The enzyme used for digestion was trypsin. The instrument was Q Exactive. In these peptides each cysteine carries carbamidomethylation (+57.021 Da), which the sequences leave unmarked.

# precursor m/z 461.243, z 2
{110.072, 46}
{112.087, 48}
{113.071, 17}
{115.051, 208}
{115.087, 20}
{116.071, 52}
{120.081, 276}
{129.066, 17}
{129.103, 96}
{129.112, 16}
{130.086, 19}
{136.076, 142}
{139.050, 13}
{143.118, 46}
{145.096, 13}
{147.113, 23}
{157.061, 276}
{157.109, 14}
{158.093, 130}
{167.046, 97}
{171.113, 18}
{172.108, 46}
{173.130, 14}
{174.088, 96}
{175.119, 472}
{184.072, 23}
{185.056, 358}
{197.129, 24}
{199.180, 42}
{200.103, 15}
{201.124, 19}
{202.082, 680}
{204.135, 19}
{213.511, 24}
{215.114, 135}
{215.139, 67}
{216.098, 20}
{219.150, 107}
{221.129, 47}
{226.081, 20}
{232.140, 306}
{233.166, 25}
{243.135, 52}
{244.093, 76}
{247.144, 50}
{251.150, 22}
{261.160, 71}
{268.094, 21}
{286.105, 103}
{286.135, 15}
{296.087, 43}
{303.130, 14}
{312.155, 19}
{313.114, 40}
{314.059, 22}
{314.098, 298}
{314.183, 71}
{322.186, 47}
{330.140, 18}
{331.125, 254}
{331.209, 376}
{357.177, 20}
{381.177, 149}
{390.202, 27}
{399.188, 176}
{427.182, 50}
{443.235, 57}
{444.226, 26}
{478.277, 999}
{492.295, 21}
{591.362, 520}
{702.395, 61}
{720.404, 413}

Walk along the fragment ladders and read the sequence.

Neutral mass 920.471 Da (precursor m/z 461.243, 2+).

y series, C-terminal end first, starting from the mass of water plus a proton (19.018):
y1 175.119: +156.101 = R
y2 232.140: +57.021 = G
y3 331.209: +99.069 = V
y4 478.277: +147.068 = F
y5 591.362: +113.085 = L/I
y6 720.404: +129.042 = E
The whole peptide (MH+) lies 201.07 above the last y ion, matching a gap (could be N + S, in either order)

The b series is read from the N-terminus and starts from a proton (1.007):
b2 202.082: +201.075 = a gap (could be N + S, in either order)
b3 331.125: +129.043 = E

From these steps alone: [gap 201.075]ELFVGR. L = Leu or Ile.

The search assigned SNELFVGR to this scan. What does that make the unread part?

Gap 201.075 -> SN (201.075)
Calculated mass 920.472 Da; observed 920.471 Da.

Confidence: 99%
Annotation: 175.119 = y1, 232.140 = y2, 331.209 = y3, 478.277 = y4, 591.362 = y5, 720.404 = y6, 202.082 = b2, 331.125 = b3, 157.109 = y1-H2O, 158.093 = y1-NH3, 215.114 = y2-NH3, 314.183 = y3-NH3, 702.395 = y6-H2O, 184.072 = b2-H2O, 185.056 = b2-NH3, 313.114 = b3-H2O, 314.098 = b3-NH3, 427.182 = b4-NH3, 174.088 = a2, 303.130 = a3, 215.139 = internal-EL-CO, 216.098 = internal-NE-CO, 219.150 = internal-FV-CO, 226.081 = internal-NE-H2O, 233.166 = internal-LF-CO, 243.135 = internal-EL, 244.093 = internal-NE, 247.144 = internal-FV, 261.160 = internal-LF, 357.177 = internal-NEL, 390.202 = internal-ELF, 112.087 = immonium R-NH3, 120.081 = immonium F, 129.112 = immonium R